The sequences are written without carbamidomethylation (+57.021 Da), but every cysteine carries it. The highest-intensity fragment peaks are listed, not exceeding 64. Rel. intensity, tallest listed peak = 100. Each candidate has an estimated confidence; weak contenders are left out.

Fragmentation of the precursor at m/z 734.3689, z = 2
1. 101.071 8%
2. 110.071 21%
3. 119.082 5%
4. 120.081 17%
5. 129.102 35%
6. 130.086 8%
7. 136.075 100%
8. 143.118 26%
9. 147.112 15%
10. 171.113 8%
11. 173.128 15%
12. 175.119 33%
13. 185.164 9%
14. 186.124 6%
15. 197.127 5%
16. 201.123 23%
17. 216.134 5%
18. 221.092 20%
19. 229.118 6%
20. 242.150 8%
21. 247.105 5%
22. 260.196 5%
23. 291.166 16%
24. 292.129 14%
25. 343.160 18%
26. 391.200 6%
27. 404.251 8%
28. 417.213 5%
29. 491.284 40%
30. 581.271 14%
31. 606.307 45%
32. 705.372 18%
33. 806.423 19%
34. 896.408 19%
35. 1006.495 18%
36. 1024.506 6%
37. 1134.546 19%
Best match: GIYGAAETVN[Deamidated]SIGSK (prob. 0.99)
Calculated mass: 1466.7253 Da
Share of listed intensity explained: 71%
Bond coverage: 11 of 14
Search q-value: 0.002
Peak identities:
| m/z | ion |
|---|---|
| 129.102 | y1-H2O |
| 130.086 | y1-NH3 |
| 136.075 | imm Y |
| 143.118 | a2 |
| 147.112 | y1 |
| 171.113 | b2 |
| 173.128 | TV-CO internal |
| 201.123 | TV internal |
| 216.134 | y2-H2O |
| 221.092 | YG internal |
| 291.166 | y3 |
| 292.129 | YGA internal |
| 391.200 | b4 |
| 404.251 | y4 |
| 491.284 | y5 |
| 606.307 | y6 |
| 705.372 | y7 |
| 806.423 | y8 |
| 1006.495 | y10 |
| 1134.546 | y12 |

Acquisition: Digest: trypsin. The measurements used Q Exactive HF as the mass spectrometer and HCD for fragmentation.